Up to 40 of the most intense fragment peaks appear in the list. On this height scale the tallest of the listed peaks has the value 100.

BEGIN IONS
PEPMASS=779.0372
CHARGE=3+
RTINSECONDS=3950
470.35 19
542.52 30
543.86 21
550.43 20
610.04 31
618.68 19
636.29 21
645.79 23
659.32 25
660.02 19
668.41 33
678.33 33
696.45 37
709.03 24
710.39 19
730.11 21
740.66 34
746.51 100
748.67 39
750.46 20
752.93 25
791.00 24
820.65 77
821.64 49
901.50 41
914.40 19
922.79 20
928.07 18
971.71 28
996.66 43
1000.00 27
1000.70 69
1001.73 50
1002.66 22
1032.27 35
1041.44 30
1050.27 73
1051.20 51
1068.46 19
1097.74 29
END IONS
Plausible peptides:
* VHTGSDVPEGADAVVMVEHTER 0.90
Mods: none | Calculated mass: 2334.0910 Da | Error: -0.5 ppm | Cleavages seen: 6 of 21 | Species: Haloferax volcanii
Fragment assignments: 542.52 (y4); 550.43 (y9++); 610.04 (b13-H2O++); 618.68 (b13++ or y17+++); 668.41 (b14++); 678.33 (b20+++ or b7-H2O); 696.45 (b7); 709.03 (b15-H2O++); 820.65 (y15++); 901.50 (y7); 1000.70 (y8); 1001.73 (y8 M+1); 1050.27 (y20++)

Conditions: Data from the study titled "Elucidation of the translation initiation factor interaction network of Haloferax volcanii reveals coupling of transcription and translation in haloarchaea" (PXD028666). The sample comes from Haloferax volcanii. Conditions of this sample: material: cytoplasmic extract, nickel affinity eluate; extract: His6-tag co-affinity isolation, tryptic digest. Protease for the digest: trypsin. Spectra from LTQ Orbitrap Velos, fragmentation method CID. Low-resolution MS/MS; allow 0.5 m/z on fragment masses.